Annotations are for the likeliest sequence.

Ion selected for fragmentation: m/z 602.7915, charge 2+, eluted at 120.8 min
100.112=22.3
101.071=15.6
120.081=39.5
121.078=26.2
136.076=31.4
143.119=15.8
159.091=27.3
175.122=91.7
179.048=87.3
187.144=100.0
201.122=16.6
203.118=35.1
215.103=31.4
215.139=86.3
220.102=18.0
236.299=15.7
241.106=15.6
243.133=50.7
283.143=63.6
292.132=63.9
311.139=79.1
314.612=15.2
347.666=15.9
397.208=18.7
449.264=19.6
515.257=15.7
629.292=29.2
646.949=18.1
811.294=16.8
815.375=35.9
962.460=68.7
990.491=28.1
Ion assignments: 120.081 is immonium F, 159.091 is immonium W, 175.122 is y1, 215.139 is a2, 243.133 is b2, 515.257 is y4, 629.292 is y5, 815.375 is y6, 962.460 is y7
Interpretation: IEFWNNPER, almost certain
Chemical formula: C55H77N15O16 | Calculated monoisotopic mass: 1203.5673 Da | Backbone bonds with an ion: 5 of 8 | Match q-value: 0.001 | Measured neutral mass: 1203.568 Da

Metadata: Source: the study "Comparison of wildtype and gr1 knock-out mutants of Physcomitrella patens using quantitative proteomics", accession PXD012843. Sample source (organism): Physcomitrium patens. Sample details: material: protonema; treatment: low light; mixed genotypes: wild type background (plastid roGFP2 sensor line) and gr1 knockout. Peptides were generated by digestion with trypsin. The measurements used Q Exactive as the mass spectrometer and HCD for fragmentation.